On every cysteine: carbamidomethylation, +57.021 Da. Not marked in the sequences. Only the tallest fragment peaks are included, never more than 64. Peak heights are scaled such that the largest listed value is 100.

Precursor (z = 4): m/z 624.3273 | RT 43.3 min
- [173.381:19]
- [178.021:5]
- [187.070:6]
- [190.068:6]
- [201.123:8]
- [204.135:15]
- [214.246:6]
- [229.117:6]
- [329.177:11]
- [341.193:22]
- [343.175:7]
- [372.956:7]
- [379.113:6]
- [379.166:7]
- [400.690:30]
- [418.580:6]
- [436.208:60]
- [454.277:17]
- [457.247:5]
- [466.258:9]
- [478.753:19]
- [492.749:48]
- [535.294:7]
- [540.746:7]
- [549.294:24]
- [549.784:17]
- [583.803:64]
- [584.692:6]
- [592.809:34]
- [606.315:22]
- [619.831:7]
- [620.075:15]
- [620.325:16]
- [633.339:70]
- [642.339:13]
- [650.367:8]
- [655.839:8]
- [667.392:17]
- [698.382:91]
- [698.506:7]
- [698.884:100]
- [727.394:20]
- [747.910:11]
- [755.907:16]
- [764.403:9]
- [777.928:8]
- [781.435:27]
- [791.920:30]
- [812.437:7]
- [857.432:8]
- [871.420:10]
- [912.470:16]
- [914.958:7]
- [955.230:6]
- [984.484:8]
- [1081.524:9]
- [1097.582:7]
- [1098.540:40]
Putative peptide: IRDYHDAIISVLGEMNNVIHGK (0.99)
Molecular formula: C109H176N32O33S
Monoisotopic mass: 2493.2798 Da
Backbone bonds with an ion: 15 of 21
Source protein: ATPase family associated with various cellular activities (AAA) (FEAC_03280, A0A0D8FXS8)
Taxon: Ferrimicrobium acidiphilum
Precursor neutral mass: 2493.280 Da
Assigned peaks: 204.135 y2, 341.193 y3, 454.277 y4, 667.392 y6, 781.435 y7, 912.470 y8, 1098.540 y10, 606.315 y11(2+), 655.839 y12(2+), 755.907 y14(2+), 812.437 y15(2+), 343.175 b5(2+), 229.117 b5(3+), 400.690 b6(2+), 871.420 b7, 436.208 b7(2+), 984.484 b8, 492.749 b8(2+), 1097.582 b9, 549.294 b9(2+), 592.809 b10(2+), 642.339 b11(2+), 698.884 b12(2+), 466.258 b12(3+), 727.394 b13(2+), 791.920 b14(2+), 857.432 b15(2+), 764.403 b20(3+), 650.367 y6-NH3, 1081.524 y10-NH3, 583.803 b10-H2O(2+), 633.339 b11-H2O(2+), 619.831 precursor-H2O(4+), 620.075 precursor-NH3(4+), 187.070 int. DA, 201.123 int. IS, 620.325 precursor-NH3(4+)+i

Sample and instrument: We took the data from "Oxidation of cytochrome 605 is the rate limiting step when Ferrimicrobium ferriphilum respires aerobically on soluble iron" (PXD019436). The sample was sourced from Ferrimicrobium acidiphilum DSM 19497. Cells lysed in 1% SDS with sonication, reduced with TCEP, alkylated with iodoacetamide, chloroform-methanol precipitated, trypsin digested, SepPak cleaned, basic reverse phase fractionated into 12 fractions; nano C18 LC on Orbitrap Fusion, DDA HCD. Sample details: strain: DSM 19497; material: cells. The protein sample was treated with trypsin for digestion. Data were collected with HCD fragmentation on Orbitrap Fusion.